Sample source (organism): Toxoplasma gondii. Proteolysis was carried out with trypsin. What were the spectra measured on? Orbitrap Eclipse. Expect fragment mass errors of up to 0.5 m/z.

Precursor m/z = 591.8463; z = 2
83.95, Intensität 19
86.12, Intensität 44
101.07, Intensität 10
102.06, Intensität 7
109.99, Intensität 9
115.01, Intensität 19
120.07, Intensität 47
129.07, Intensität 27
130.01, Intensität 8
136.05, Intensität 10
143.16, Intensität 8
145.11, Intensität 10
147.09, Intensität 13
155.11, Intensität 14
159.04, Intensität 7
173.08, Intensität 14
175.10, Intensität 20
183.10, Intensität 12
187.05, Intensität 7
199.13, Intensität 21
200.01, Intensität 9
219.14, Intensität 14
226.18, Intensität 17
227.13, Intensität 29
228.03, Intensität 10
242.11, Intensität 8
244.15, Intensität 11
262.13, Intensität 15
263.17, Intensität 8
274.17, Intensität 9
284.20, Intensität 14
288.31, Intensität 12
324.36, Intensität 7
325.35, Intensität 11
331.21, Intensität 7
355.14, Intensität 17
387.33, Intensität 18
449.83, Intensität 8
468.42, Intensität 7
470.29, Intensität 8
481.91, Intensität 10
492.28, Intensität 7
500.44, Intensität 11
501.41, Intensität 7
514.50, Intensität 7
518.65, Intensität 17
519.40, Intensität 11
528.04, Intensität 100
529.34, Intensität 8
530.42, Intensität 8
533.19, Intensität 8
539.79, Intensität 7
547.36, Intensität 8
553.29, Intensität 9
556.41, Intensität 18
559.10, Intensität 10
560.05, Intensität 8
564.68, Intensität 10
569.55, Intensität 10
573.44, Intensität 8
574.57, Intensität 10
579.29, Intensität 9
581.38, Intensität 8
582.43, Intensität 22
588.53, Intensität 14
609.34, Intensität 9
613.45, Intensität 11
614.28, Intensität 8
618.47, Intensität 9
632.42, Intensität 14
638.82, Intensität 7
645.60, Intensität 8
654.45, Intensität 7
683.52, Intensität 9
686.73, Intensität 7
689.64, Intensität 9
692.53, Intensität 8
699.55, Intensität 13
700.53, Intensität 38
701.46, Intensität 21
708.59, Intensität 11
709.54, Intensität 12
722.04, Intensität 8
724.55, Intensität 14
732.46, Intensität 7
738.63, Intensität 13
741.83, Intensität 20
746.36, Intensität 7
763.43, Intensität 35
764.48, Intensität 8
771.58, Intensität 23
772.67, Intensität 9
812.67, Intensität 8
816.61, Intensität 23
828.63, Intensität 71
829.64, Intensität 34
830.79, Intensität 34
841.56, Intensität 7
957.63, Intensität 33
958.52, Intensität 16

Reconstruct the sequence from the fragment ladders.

Given a precursor m/z of 591.8463 and a charge of 2+, the neutral mass equals 1181.678 Da.

Here is the y series, read from the C-terminus and starting from water plus a proton (19.018):
y1 175.10: +156.08 = R
y2 274.17: +99.07 = V
y3 387.33: +113.16 = L/I
y4 500.44: +113.11 = L/I
y5 613.45: +113.01 = L/I
y6 700.53: +87.08 = S
y7 771.58: +71.05 = A
y8 828.63: +57.05 = G
y9 957.63: +129.00 = E
What is left from the last y ion to MH+: 225.06 = a gap that fits K/Q + P (order open)

Beginning at a proton (1.007), read the b ions from the N-terminus:
b? 129.07: +128.06 = a gap that fits K/Q, or A + G (order open)
b? 226.18: +97.11 = P
b? 355.14: +128.96 = E

These steps get as far as (128.06 Da)PEGASLLLVR, leaving the gaps open. I and L are not distinguished.

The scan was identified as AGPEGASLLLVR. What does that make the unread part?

- AG: calculated 128.059, observed 128.06
Peptide mass: 1181.677 Da (calculated).

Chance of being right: 0.99
Marked peaks: 86.12 immonium L/I | 101.07 a2 | 129.07 b2 | 175.10 y1 | 226.18 b3 | 274.17 y2 | 355.14 b4 | 387.33 y3 | 500.44 y4 | 528.04 y10^2+ | 556.41 y11^2+ | 613.45 y5 | 683.52 y6-NH3 or b8 | 700.53 y6 | 701.46 y6 isotope | 771.58 y7 | 772.67 y7 isotope | 828.63 y8 | 829.64 y8 isotope | 957.63 y9 | 958.52 y9 isotope